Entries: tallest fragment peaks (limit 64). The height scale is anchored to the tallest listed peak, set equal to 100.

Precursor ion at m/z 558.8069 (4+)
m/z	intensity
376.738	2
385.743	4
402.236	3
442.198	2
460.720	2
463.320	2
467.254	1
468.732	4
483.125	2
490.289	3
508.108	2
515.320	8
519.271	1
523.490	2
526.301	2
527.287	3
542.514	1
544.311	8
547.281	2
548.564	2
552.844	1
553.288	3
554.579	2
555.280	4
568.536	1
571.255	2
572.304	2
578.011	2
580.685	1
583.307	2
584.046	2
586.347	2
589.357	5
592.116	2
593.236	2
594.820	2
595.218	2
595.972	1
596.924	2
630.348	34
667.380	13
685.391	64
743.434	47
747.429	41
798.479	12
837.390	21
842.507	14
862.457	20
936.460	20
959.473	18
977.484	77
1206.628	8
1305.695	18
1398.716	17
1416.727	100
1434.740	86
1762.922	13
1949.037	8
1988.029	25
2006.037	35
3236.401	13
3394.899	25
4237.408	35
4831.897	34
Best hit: LIDKNTIEVTKDDGTVETIK (secure, 99%)
Precursor mass error: +4.0 ppm
Species: Clostridioides difficile
Residues whose order the peaks leave open: D3-K4, N5-T6, G14-T15, E17-K20
Marked peaks:
| m/z | ion |
|---|---|
| 490.289 | y4 |
| 589.357 | y5 +V |
| 747.429 | y7 +GT |
| 862.457 | y8 +D |
| 977.484 | y9 +D |
| 553.288 | y10^2 +K |
| 1206.628 | y11 +T |
| 1305.695 | y12 +V |
| 1434.740 | y13 +E |
| 1762.922 | y16 +NTI |
| 2006.037 | y18 +DK |
| 685.391 | b6 |
| 798.479 | b7 +I |
| 959.473 | y9-18 |
| 1416.727 | y13-18 |
| 1988.029 | y18-18 |
| 667.380 | b6-18 |

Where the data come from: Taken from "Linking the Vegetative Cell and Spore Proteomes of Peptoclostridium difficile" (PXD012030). Sampled organism(s): Clostridioides difficile 630. Recorded for this sample: strain: 630; method: 15N metabolic labelling; ZIC-HILIC fractionation; nanoLC FT-ICR MS/MS. For digestion, trypsin was used.